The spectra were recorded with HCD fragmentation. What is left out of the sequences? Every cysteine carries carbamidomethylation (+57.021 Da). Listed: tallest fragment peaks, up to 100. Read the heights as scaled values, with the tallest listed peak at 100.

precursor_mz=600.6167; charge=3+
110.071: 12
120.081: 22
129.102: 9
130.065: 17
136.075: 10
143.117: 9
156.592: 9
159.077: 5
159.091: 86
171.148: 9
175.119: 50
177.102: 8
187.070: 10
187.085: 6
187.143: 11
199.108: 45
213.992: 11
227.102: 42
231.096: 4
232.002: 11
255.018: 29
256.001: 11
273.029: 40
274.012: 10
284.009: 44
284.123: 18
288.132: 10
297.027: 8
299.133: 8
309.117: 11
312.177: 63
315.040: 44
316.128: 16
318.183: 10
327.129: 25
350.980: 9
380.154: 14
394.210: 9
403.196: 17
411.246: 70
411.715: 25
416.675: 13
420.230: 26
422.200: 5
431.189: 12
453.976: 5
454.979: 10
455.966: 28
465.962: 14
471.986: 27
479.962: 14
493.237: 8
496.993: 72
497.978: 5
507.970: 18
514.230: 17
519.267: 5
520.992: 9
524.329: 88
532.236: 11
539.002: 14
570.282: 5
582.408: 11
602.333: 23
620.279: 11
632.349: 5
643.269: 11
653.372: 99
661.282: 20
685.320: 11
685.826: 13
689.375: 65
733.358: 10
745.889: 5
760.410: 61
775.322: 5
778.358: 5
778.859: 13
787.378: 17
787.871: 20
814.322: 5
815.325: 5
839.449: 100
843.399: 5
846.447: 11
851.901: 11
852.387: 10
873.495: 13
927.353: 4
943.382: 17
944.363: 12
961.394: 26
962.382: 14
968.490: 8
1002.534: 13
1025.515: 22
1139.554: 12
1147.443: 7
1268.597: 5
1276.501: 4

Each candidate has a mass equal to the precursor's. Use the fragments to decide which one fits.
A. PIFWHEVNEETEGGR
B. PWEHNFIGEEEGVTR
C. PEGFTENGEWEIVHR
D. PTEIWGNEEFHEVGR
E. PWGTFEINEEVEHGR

Answer: C

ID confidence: 99%
Peak identities:
| m/z | ion |
|---|---|
| 839.45 | y6 |
| 653.37 | y5 |
| 524.33 | y4 |
| 159.09 | immonium W |
| 411.25 | y3 |
| 312.18 | y2 |
| 175.12 | y1 |
| 199.11 | a2 |
| 227.10 | b2 |
| 420.23 | y6^2 |
| 961.39 | b9 |
| 411.72 | y6-NH3^2 |
| 1025.52 | y8 |
| 120.08 | immonium F |
| 661.28 | b6 |
| 284.12 | b3 |
| 943.38 | b9-H2O |
| 514.23 | b5-H2O |
| 787.38 | y13^2 |
| 403.20 | a4 |
| 316.13 | int EW |
| 685.83 | y11^2 M+1 |
| 778.86 | y13-NH3^2 |
| 1139.55 | y9 |
| 944.36 | b9-NH3 |
| 110.07 | immonium H |
| 431.19 | b4 |
| 685.32 | y11^2 |
| 532.24 | b5 |
| 851.90 | y14^2 |
| 643.27 | b6-H2O |
| 187.07 | int EG |
| 318.18 | y5-H2O^2 |
| 288.13 | int EW-CO |
| 156.59 | y2^2 |
| 968.49 | y7 |
| 1268.60 | y10 |
| 778.36 | y13-H2O^2 |
| 815.33 | b8-NH3 |
| 775.32 | b7 |
| 159.08 | int EG-CO |
| 570.28 | y9^2 |
| 231.10 | int TE |
| 1276.50 | b11 |